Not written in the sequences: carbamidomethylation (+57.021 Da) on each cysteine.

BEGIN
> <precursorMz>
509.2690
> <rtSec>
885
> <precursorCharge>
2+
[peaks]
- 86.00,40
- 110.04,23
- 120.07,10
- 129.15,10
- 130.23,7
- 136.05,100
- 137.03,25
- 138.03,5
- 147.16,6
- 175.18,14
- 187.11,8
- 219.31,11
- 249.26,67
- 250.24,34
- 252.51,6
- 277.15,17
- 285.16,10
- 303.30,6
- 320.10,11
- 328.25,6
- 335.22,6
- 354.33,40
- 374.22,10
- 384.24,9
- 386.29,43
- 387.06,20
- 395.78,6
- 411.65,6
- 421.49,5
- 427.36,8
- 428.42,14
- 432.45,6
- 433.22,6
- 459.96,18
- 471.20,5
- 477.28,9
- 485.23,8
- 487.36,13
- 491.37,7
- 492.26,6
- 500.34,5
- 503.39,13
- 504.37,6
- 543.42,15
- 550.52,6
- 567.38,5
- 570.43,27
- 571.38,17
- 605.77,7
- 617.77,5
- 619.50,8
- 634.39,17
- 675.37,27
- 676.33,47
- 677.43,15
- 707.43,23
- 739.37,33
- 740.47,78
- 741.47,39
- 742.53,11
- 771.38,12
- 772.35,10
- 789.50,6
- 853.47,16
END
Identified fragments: 86.00 = immonium L/I, 110.04 = immonium H, 120.07 = immonium F, 175.18 = y1, 219.31 = a2, 285.16 = y2-H2O, 303.30 = y2, 374.22 = y3, 384.24 = b3, 386.29 = y6^2+, 459.96 = y7^2+, 487.36 = y4, 500.34 = parent-H2O^2+, 634.39 = y5, 771.38 = y6
Hits:
1. VFHM[+15.9949]IAQR: 0.99
PTMs: oxidation on M4
Elemental formula: C45H72N14O11S
Precursor mass error: +0.9 ppm
Cleavages seen: 7 of 7
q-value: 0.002
Protein: RNA helicase (TGME49_256770, A0A125YSV6)
Protein's organism: Toxoplasma gondii
Observed mass: 1016.523 Da

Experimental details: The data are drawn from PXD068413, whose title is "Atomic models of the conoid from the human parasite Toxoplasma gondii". This sample is of Toxoplasma gondii origin. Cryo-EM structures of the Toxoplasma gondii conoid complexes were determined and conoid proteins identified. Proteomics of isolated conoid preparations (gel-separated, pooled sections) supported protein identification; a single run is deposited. Proteins were subjected to digestion with trypsin. Instrument for these spectra: Orbitrap Eclipse. Fragment tolerance: 0.5 m/z.